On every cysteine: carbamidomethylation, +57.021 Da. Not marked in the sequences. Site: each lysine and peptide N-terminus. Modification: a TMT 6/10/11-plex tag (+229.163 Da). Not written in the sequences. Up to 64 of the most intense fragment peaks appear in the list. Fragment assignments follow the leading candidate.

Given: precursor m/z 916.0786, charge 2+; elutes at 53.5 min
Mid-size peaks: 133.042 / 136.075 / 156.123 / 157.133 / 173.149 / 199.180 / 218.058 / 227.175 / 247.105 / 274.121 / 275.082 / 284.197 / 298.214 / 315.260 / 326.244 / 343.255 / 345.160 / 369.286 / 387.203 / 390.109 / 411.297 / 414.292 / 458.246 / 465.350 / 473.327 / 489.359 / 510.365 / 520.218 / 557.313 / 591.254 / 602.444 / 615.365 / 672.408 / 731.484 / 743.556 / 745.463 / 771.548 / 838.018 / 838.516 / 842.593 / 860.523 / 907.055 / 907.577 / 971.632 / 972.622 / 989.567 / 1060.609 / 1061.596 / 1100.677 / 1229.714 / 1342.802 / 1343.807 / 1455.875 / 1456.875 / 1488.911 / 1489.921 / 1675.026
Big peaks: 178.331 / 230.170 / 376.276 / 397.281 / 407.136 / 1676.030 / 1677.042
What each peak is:
y1 +K: 376.276
y2 +I: 489.359
y3 +L: 602.444
y4 +E: 731.484
y5 +E: 860.523
y6 +E: 989.567
y7 +A: 1060.609
y9 +AK: 1488.911
b1 +I: 343.255
b2 +A: 414.292
b3 +K: 771.548
b4 +A: 842.593
b5 +E: 971.632
b6 +E: 1100.677
b7 +E: 1229.714
b7²⁺: 615.365
b8 +L: 1342.802
b9 +I: 1455.875
a1: 315.260
a3: 743.556
precursor-NH3²⁺: 907.577
tag ion: 230.170
b8 isotope: 1343.807
Rank 1: IAKAEEELIK
Estimated probability: 0.99
Alternatives: n/a
Chemical formula: C75[13C]12H150N15[15N]3O23
Precursor mass error: -0.5 ppm
Backbone bonds with an ion: 9 of 9

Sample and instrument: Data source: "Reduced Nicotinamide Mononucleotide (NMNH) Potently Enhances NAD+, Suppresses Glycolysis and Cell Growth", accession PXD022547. Taxon: Homo sapiens. Experimental condition: material: cultured cells. The protein sample was treated with trypsin for digestion. Setup: Orbitrap Fusion Lumos, HCD.